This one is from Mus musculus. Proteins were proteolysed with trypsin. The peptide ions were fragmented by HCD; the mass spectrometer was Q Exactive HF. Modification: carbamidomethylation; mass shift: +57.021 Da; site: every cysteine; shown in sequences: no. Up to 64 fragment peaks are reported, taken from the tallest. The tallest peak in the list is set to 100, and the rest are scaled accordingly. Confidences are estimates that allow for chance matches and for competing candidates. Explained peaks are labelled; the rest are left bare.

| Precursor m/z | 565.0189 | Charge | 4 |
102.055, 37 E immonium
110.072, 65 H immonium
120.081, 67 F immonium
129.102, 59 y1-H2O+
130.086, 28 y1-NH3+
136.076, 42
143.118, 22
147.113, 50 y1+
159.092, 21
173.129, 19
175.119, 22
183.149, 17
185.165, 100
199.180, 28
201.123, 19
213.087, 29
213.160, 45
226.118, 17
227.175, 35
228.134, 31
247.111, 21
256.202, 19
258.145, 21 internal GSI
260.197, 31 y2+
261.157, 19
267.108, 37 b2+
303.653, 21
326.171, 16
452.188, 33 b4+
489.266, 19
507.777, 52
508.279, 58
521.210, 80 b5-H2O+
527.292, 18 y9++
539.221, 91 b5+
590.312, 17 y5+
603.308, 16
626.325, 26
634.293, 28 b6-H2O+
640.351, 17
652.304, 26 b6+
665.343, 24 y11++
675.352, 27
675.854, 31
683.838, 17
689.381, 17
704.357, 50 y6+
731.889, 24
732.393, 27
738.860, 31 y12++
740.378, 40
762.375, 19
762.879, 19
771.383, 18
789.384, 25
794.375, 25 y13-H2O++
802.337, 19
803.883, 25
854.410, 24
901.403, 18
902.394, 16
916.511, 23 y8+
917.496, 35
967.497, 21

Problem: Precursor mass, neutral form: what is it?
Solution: It is 2256.046 Da, since (m/z − 1.00728) × 4 gives that value.

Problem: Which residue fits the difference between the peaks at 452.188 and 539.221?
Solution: The peaks are 87.033 apart, matching serine (S) with residue mass 87.032.

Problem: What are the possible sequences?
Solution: {"HEQGSIEM[+15.9949]FEHLVNSNELK": 0.99}